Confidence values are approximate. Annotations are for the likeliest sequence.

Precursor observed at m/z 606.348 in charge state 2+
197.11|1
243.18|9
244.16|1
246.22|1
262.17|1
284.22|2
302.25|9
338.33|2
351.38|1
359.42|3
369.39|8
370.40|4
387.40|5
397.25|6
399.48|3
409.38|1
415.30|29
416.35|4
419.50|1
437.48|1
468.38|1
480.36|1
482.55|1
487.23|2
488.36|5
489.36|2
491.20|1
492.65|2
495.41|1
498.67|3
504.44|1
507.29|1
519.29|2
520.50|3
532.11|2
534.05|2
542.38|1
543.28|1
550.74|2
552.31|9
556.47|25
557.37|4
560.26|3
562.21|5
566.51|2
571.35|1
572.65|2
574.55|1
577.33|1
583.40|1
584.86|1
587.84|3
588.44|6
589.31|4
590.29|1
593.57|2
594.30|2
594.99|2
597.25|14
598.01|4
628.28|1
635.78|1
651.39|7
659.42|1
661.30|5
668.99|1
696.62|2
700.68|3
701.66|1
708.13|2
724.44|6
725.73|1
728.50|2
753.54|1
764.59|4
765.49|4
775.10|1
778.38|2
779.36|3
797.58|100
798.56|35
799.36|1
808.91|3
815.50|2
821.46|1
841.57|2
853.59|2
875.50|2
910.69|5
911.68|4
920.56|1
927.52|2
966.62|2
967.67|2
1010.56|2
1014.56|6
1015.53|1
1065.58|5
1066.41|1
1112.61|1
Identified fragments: 359.42: y(3) | 488.36: y(4) | 797.58: y(7) | 399.48: y(7)(2+) | 910.69: y(8) | 520.50: y(9)(2+) | 302.25: b(3) | 415.30: b(4) | 724.44: b(7) | 1065.58: b(10) | 284.22: b(3)-18 | 397.25: b(4)-18 | 387.40: a(4) | 597.25: precursor-18(2+) | 416.35: b(4)+i | 489.36: y(4)+i | 798.56: y(7)+i | 911.68: y(8)+i | 1066.41: b(10)+i
Top candidate: GDELPVLEIVK
Estimated probability: 99%
Modifications: none | Calculated monoisotopic mass: 1210.6809 Da | Intensity explained: 53% | Bond coverage: 6 of 10 | Measured neutral mass: 1210.681 Da

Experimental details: Species listed for the study: Bathymodiolus thermophilus and Bathymodiolus azoricus. Sample conditions: material: gill tissue. Protease used: trypsin. The fragment scans are low resolution (about ±0.5 m/z).